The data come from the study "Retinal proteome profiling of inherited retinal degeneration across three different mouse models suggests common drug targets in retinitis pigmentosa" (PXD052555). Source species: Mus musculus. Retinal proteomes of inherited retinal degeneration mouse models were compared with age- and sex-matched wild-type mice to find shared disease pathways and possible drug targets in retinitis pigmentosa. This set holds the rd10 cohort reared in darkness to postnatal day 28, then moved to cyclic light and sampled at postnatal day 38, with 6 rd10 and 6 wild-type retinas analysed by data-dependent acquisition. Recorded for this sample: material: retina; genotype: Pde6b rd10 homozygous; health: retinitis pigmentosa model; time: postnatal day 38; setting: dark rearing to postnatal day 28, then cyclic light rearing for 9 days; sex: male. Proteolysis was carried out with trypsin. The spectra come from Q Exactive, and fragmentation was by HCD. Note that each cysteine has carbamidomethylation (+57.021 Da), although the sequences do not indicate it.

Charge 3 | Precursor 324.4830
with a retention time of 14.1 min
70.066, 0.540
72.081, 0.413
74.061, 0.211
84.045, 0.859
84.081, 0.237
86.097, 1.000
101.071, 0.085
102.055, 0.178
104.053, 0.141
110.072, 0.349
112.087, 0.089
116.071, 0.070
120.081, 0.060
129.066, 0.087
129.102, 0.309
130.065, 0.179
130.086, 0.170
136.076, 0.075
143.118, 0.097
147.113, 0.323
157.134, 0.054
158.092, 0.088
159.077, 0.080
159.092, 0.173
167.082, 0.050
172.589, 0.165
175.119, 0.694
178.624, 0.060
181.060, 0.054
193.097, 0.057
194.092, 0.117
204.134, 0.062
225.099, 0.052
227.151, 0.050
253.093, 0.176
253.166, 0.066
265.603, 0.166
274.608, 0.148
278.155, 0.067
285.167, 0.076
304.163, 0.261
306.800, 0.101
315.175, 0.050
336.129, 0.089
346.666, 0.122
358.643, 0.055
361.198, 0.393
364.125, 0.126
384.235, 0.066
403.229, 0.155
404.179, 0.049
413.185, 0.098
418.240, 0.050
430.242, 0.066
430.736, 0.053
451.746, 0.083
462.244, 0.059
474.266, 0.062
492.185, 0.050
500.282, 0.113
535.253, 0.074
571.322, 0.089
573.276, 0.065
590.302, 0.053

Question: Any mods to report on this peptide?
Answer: No modification to report.

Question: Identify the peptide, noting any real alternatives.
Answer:
* EDHQTWR, 98%

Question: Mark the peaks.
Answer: immonium T = 74.061, immonium E-H2O = 84.045, immonium Q = 101.071, a1 = 102.055, immonium H = 110.072, immonium R-NH3 = 112.087, y1-NH3 = 158.092, immonium W = 159.092, y2-NH3^2 = 172.589, y1 = 175.119, y2 = 361.198, b3-H2O = 364.125, y6-NH3^2 = 413.185, y3 = 462.244, b4-H2O = 492.185, y4-NH3 = 573.276, y4 = 590.302

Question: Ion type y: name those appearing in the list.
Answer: y1, y2, y3 and y4.

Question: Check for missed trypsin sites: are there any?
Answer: None were missed.

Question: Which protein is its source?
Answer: Solute carrier family 12 member 5 (Slc12a5, Q91V14), residues 806 to 812.